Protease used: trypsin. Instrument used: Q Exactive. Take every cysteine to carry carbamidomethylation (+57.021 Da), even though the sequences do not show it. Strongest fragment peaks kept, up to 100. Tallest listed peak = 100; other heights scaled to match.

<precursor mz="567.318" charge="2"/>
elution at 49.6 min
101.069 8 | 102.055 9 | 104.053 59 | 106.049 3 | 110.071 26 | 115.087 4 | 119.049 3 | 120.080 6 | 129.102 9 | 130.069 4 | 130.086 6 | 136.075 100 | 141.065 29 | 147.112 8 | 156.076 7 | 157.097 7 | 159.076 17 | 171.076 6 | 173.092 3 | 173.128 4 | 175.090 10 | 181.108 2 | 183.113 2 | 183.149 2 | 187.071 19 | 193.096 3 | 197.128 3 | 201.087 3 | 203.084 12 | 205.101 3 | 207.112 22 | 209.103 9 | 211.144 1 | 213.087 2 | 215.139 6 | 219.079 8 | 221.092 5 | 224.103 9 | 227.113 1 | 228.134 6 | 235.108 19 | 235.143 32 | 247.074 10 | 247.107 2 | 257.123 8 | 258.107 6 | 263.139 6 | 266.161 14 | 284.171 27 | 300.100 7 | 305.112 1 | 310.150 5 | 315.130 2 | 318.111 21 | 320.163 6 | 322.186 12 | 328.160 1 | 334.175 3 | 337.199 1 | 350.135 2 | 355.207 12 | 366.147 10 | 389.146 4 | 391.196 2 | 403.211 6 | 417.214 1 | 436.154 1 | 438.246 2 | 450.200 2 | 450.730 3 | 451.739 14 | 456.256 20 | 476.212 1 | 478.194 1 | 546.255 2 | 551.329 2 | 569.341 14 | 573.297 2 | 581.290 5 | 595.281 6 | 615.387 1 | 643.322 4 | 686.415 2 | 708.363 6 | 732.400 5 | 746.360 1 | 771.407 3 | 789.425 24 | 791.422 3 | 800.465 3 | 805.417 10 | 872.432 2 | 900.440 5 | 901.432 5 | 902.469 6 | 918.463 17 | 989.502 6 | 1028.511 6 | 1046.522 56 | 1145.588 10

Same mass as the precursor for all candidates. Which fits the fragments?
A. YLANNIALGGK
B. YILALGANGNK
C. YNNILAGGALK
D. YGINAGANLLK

Option: D; peptide: YGINAGANLLK.

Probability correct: 0.98
Assigned peaks:
| m/z | ion |
|---|---|
| 129.102 | y1-H2O |
| 130.086 | y1-NH3 |
| 136.075 | imm. Y |
| 147.112 | y1 |
| 193.096 | a2 |
| 203.084 | b2-H2O |
| 221.092 | b2 |
| 334.175 | b3 |
| 615.387 | y6 |
| 686.415 | y7 |
| 800.465 | y8 |
Likely interfering peptide: ADMAYVGAEGYLTAHK, 3+, precursor 566.27. Ions: b2 187.071, y2 284.171, b3 318.111, y3 355.207, b4 389.146, y4 456.256, y5 569.341, y6 732.400, y7 789.425, y8 918.463, y9 989.502, y10 1046.522, y11 1145.588